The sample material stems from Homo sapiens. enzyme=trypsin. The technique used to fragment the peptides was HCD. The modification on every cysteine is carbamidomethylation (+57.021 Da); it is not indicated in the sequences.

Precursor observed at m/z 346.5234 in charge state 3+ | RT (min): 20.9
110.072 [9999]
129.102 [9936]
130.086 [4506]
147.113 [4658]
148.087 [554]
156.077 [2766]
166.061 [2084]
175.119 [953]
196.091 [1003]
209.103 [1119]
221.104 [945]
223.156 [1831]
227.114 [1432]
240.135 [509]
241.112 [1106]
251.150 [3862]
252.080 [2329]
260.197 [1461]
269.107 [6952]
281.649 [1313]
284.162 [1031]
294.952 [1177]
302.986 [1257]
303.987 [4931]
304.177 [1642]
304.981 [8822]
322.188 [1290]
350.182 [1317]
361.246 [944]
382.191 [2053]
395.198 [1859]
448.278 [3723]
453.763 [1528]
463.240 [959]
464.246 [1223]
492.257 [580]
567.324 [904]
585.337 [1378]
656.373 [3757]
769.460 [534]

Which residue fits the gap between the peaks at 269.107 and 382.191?
The peaks are 113.084 apart, matching leucine or isoleucine (L/I) with residue mass 113.084.

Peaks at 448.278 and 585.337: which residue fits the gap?
The observed gap, 137.059, agrees with the residue mass of histidine (H), 137.059.

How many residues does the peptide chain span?
The peptide has 9 residues.

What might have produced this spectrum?
MHLAHSTLK
ID confidence: high

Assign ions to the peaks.
H immonium 110.072, y1-H2O 129.102, b2 269.107, y1 147.113, y1-NH3 130.086, int. HL 251.150, y6 656.373, y4 448.278, b3 382.191, int. HL-CO 223.156, y8++ 453.763, y2 260.197, y5 585.337, int. HLA 322.188, int. AH 209.103, a2 241.112, y3 361.246, y5-H2O 567.324, y7 769.460

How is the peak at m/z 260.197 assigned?
m/z 260.197, ion y2, the last 2 residues (LK), charge 1+.

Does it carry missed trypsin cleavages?
No, none.